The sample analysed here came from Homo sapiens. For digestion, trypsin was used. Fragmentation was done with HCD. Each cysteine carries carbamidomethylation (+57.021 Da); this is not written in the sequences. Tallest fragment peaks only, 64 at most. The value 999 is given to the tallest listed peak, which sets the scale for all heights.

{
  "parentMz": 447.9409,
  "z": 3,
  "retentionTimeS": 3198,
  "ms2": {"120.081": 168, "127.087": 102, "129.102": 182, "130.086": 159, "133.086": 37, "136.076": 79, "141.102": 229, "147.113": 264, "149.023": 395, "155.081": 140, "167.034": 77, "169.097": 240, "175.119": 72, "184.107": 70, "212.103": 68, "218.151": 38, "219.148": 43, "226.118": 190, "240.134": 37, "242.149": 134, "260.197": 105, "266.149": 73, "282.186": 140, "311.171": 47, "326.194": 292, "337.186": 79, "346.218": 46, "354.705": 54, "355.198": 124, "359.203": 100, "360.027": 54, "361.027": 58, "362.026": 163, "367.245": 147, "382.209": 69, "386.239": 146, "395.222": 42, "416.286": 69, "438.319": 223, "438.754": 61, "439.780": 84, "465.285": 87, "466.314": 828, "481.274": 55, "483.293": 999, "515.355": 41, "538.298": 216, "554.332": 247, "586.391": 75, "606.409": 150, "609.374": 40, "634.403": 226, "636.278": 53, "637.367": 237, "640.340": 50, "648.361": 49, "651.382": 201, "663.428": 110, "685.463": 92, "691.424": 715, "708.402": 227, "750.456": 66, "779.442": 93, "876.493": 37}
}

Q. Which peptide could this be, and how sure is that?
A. RPLVPAGPAPPAAK - 99%

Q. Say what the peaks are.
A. y5 (483.293); b4 (466.314); b7 (691.424); y7^2 (326.194); y1 (147.113); y6 (554.332); int PA (169.097); int PA-CO (141.102); y8 (708.402); b6 (634.403); a4 (438.319); y7 (651.382); int PAG (226.118); y1-H2O (129.102); y1-NH3 (130.086); a6 (606.409); b3 (367.245); y4 (386.239); int GP (155.081); b5^2 (282.186); y5^2 (242.149); a7 (663.428); int GP-CO (127.087); y9 (779.442); int APPA (337.186); int PAP (266.149); b3-H2O^2 (175.119); y10^2 (438.754); y8^2 (354.705); b7^2 (346.218); y2 (218.151); int PAA (240.134); y10 (876.493)

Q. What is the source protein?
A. Transcription initiation factor TFIID subunit 4 (TAF4, O00268), residues 112 to 125.

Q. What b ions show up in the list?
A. b3, b4, b5, b6 and b7.

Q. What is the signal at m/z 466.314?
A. The identity of the m/z 466.314 peak is b4: the first 4 residues (RPLV), charge 1+.

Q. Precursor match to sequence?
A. The theoretical m/z is 447.9382, which gives an error of +6.0 ppm.